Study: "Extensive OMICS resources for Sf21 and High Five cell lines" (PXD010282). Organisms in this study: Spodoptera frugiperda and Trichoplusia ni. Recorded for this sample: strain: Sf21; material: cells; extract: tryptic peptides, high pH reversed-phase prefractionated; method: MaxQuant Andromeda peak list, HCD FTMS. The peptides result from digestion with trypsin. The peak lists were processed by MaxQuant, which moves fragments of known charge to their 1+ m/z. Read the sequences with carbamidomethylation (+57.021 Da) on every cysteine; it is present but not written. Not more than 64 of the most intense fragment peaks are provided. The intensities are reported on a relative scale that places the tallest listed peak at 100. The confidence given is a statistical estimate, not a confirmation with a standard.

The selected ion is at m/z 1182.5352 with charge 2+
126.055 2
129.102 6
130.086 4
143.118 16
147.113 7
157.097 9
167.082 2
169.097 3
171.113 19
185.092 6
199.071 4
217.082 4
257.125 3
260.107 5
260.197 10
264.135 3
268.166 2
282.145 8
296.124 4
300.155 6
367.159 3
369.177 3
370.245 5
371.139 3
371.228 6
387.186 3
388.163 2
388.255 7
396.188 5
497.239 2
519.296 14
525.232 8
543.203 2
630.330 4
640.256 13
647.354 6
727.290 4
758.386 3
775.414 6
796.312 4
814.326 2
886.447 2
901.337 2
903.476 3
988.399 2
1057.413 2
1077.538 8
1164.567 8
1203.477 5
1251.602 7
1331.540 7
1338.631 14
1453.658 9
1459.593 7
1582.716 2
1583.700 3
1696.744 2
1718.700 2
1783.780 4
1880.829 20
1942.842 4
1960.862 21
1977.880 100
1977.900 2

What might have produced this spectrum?
#1 AVESPPSNEDSSSSSQQQMQLK 0.99

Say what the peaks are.
147.113 = y1, 260.197 = y2, 388.255 = y3, 519.296 = y4, 647.354 = y5, 775.414 = y6, 903.476 = y7, 1077.538 = y9, 1164.567 = y10, 1251.602 = y11, 1338.631 = y12, 1453.658 = y13, 1696.744 = y15, 1783.780 = y16, 1880.829 = y17, 1977.880 = y18, 171.113 = b2, 300.155 = b3, 387.186 = b4, 129.102 = y1-H2O, 130.086 = y1-NH3, 370.245 = y3-H2O, 371.228 = y3-NH3, 630.330 = y5-NH3, 758.386 = y6-NH3, 886.447 = y7-NH3, 1960.862 = y18-NH3, 282.145 = b3-H2O, 369.177 = b4-H2O, 143.118 = a2, 157.097 = internal-SP-CO, 167.082 = internal-SP-H2O, 185.092 = internal-SP, 199.071 = internal-ES-H2O, 217.082 = internal-ES, 257.125 = internal-QQ, 260.107 = internal-QM, 388.163 = internal-QQM, 396.188 = internal-PPSN, 525.232 = internal-PPSNE, 543.203 = internal-PSNED, 640.256 = internal-PPSNED

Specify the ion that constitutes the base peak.
That peak, m/z 1977.880, is y18: the last 18 residues (PPSNEDSSSSSQQQMQLK), charge 1+.